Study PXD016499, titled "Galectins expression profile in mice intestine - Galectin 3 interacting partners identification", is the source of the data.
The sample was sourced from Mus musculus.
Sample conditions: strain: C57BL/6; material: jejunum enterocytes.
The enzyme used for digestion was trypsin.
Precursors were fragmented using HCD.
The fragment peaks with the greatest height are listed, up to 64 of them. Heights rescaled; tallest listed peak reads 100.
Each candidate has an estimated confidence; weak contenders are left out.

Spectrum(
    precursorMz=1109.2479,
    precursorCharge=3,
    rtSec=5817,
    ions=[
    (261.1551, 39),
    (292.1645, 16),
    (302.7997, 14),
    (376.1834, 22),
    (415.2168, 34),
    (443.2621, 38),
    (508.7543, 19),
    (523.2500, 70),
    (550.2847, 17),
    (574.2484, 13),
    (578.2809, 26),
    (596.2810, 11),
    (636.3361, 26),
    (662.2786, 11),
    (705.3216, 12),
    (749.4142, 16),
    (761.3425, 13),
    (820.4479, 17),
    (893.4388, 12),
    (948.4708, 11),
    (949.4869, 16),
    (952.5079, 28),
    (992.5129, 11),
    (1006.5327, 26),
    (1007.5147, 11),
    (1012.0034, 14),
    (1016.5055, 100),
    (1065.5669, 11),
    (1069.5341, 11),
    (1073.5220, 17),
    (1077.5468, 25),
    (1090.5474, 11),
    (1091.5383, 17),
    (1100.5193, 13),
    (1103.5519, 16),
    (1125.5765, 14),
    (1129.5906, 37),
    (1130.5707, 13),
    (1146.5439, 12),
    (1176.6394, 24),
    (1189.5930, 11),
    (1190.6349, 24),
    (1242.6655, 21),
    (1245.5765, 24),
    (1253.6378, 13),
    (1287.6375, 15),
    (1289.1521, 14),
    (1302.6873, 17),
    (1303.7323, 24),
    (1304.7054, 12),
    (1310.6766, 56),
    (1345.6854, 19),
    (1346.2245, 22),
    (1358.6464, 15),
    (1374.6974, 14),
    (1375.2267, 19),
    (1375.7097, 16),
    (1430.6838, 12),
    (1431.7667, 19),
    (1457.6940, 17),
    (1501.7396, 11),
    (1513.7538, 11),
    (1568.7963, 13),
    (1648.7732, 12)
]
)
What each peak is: y2 +NK (261.1551) | y3 +D (376.1834) | y4 +F (523.2500) | y5 +I (636.3361) | y6 +L (749.4142) | y7 +A (820.4479) | y8 +E (949.4869) | y9 +Q (1077.5468) | y10 +I (1190.6349) | y11 +L (1303.7323) | y12 +Q (1431.7667) | y22++ (1310.6766) | y23++ +K (1374.6974) | y25++ +DY (1513.7538) | b4 (415.2168) | b5 +Y (578.2809) | b10 (1146.5439) | b13 +LLE (1501.7396) | b17++ (1012.0034) | b21++ (1253.6378) | b22++ +A (1289.1521) | b23++ +L (1345.6854) | a5 (550.2847) | parent-NH3+++ (1103.5519)
What it could be: {"SIVDYKPS(+27.99)LDLLEQQHQLIQEALIFDNK": "85%", "something else": "15%"}
Theoretical neutral mass: 3324.7242 Da | Bonds covered: 17 of 27 | Taxon: Mus musculus | Order taken from the database: S1-V3, P7-D10, L11-E13, Q14-H16, N27-K28